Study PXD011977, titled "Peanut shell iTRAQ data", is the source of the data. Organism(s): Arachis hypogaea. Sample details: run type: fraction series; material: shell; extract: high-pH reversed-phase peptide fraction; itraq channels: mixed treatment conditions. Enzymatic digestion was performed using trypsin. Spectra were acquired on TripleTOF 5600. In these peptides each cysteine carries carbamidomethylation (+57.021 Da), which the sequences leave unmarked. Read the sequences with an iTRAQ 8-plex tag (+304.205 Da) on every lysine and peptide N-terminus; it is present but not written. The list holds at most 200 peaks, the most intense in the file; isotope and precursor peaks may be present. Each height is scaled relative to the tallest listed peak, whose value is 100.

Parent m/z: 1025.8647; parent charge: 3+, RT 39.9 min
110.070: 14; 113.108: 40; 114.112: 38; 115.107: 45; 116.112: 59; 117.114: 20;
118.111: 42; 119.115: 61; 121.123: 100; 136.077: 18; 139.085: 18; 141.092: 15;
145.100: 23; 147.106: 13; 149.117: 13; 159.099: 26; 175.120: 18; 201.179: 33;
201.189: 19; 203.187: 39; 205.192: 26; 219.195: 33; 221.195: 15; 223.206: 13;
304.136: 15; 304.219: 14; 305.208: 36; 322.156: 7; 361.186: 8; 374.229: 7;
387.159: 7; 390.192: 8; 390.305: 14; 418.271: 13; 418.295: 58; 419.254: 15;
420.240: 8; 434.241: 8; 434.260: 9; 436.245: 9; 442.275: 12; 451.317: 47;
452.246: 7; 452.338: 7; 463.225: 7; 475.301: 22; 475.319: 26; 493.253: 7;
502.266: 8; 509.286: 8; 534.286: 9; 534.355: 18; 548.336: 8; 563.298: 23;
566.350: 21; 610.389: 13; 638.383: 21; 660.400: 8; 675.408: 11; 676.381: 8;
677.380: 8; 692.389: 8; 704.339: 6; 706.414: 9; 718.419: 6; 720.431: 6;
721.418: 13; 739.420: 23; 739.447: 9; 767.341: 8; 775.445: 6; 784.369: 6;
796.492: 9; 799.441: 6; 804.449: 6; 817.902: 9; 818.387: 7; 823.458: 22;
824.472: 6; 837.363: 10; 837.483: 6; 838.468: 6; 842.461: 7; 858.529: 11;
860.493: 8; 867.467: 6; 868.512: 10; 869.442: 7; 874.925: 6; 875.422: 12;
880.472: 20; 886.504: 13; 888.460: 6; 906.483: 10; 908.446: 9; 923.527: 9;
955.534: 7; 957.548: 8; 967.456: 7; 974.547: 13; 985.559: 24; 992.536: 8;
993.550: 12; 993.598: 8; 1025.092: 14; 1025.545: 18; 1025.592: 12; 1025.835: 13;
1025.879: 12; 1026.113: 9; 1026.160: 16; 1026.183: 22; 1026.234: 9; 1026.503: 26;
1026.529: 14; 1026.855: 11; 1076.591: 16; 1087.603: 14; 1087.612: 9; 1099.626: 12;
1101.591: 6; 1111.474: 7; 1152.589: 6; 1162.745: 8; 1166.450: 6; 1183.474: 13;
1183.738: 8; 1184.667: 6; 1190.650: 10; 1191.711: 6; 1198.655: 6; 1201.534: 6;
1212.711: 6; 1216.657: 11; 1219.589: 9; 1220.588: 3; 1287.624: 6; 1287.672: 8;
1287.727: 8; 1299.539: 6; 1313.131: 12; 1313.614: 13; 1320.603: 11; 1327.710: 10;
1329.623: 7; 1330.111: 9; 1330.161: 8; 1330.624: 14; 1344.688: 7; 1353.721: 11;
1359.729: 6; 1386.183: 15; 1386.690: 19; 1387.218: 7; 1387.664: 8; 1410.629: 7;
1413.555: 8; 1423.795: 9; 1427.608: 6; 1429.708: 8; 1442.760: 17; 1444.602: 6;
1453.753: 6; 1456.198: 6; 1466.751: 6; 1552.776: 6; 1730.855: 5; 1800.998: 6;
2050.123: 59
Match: LGYTFVNIDDCWAELHRDDK
Estimated confidence: 0.99
Modified residues: only the fixed ones; Elemental formula: C123[13C]14H207N35[15N]2O41S; Calculated mass: 3074.5381 Da; Bond coverage: 17 of 19; Measured neutral mass: 3074.572 Da; Order taken from the database: C11-W12, R17-D18
Ion assignments: tag reporter (121.123), tag reporter (119.115), tag reporter (116.112), b1 (418.295), y1 (451.317), tag reporter (115.107), tag reporter (118.111), tag reporter (113.108), tag reporter (114.112), b2 (475.319), b6 (985.559), b4 (739.420), b3 (638.383), y2 (566.350), tag reporter (117.114), immonium Y (136.077), b10 (1442.760), immonium H (110.070), a1 (390.305), a3 (610.389), b4-H2O (721.418), b5 (886.504), y5 (974.547), b19^2+ (1313.131), b7 (1099.626), y11^2+ isotope (875.422), y7 (1216.657), y19-H2O^2+ (1320.603), b9 (1327.710), y6 (1087.612), y17^2+ (1219.589), y2-H2O (548.336), y8 (1287.672), int(FVN) (361.186), y19^2+ (1329.623), y4 (837.483), y7-H2O (1198.655), y11^2+ (874.925), b8 (1212.711), y11-H2O (1730.855)